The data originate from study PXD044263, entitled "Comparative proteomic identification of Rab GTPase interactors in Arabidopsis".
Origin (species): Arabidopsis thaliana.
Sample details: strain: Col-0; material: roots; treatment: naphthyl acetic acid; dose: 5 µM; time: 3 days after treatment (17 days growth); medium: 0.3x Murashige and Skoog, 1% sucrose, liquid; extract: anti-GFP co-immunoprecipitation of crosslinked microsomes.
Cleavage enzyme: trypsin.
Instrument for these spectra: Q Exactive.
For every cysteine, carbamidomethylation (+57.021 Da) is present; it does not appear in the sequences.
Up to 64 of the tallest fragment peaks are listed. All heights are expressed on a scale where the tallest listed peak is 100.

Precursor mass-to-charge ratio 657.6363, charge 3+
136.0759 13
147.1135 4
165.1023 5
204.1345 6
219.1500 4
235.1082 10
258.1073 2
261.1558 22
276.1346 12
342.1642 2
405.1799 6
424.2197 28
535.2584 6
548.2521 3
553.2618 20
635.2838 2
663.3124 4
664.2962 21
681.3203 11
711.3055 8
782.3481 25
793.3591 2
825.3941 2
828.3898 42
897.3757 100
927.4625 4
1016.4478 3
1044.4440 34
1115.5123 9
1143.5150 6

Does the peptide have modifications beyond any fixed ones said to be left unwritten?
No modifications to list.

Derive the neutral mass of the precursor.
1969.887 Da [(m/z − 1.00728) × 3].

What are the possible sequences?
{"DFREYADFVFQEYGGK": "very strong"}

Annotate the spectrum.
ion	m/z
Y immonium	136.0759
y1	147.1135
y2	204.1345
a2	235.1082
int(QE)	258.1073
y3	261.1558
int(FQ)	276.1346
int(FQE)	405.1799
y4	424.2197
b4	548.2521
y5	553.2618
y6-18	663.3124
y6-17	664.2962
y6	681.3203
b5	711.3055
b6	782.3481
y7	828.3898
b7	897.3757
y8	927.4625
a8	1016.4478
b8	1044.4440
a9	1115.5123
b9	1143.5150

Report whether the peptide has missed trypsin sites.
Yes, 1: after R3.

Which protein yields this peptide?
Beta-glucosidase 23 (BGLU23, Q9SR37), residues 179 to 194 (shared; other genes: 2).

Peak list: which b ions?
b4, b5, b6, b7, b8 and b9.